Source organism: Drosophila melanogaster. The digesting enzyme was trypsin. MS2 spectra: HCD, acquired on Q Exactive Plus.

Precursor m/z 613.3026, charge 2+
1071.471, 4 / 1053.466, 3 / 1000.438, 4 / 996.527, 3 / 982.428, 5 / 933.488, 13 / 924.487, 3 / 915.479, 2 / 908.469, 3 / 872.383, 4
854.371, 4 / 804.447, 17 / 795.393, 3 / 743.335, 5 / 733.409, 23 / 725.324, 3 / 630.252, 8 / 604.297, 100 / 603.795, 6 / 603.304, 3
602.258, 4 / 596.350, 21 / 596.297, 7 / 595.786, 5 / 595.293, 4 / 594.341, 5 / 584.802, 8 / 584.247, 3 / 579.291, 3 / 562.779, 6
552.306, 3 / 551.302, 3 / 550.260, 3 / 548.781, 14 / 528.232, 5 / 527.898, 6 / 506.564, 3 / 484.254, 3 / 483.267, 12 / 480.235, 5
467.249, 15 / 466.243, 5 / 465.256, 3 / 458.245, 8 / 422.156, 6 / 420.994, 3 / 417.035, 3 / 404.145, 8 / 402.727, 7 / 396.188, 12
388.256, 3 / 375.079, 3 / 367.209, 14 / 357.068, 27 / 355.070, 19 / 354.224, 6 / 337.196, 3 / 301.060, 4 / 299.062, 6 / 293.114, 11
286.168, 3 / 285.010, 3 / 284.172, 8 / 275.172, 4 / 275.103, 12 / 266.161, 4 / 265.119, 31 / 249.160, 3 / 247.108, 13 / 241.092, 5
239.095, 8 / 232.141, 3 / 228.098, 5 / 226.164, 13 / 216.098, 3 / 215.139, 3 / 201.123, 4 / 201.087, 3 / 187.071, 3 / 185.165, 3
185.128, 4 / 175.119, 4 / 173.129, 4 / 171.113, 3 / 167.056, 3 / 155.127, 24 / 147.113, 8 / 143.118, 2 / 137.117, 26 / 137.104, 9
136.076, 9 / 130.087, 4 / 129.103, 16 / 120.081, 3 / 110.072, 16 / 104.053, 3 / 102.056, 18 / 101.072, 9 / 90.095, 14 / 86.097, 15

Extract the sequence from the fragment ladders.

Precursor record: m/z 613.3026 | charge 2+ | neutral mass 1224.591 Da.

Beginning at water plus a proton (19.018), read the y ions from the C-terminus:
y1 155.127: +136.109 = K(+8.01)
y2 226.164: +71.037 = A
y3 354.224: +128.060 = Q
y4 483.267: +129.043 = E
y5 596.350: +113.083 = L/I
y6 733.409: +137.059 = H
y7 804.447: +71.038 = A
y8 933.488: +129.041 = E
Beyond the last y ion, up to the whole peptide (MH+): 292.11 = a gap consistent with E + Y

b series, N-terminal residue first, counted from a proton (1.007):
b2 293.114: +292.107 = a gap consistent with E + Y
b3 422.156: +129.042 = E
b5 630.252: +208.096 = a gap consistent with A + H
b6 743.335: +113.083 = L/I
b7 872.383: +129.048 = E
b8 1000.438: +128.055 = Q
b9 1071.471: +71.033 = A
Between the last b ion and the whole peptide (MH+ - H2O): 136.12 = K(+8.01)

Putting the steps together: (292.107 Da)EAHLEQAK(+8). This is not a full sequence. Mass does not tell L from I, so L stands for either.

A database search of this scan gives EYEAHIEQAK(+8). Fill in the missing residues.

292.107 Da is EY, whose residues add up to 292.106.
Calculated mass 1224.587 Da; observed 1224.591 Da.

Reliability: 0.99
Peak identities: y1 (155.13), y2 (226.16), y3 (354.22), y4 (483.27), y5 (596.35), y6 (733.41), y6(2+) (367.21), y7 (804.45), y7(2+) (402.73), y8 (933.49), y8(2+) (467.25), y9(2+) (548.78), b2 (293.11), b3 (422.16), b5 (630.25), b6 (743.34), b7 (872.38), b8 (1000.44), b9 (1071.47), y1-18 (137.12), y3-17 (337.20), y4-18 (465.26), y4-17 (466.24), y8-18 (915.48), y8-18(2+) (458.25), b2-18 (275.10), b3-18 (404.15), b6-18 (725.32), b7-18 (854.37), b8-18 (982.43), b9-18 (1053.47), a1 (102.06), a2 (265.12), a5 (602.26), parent-18(2+) (604.30), internal EA (201.09), immonium L/I (86.10), immonium Q (101.07), immonium H (110.07), immonium Y (136.08)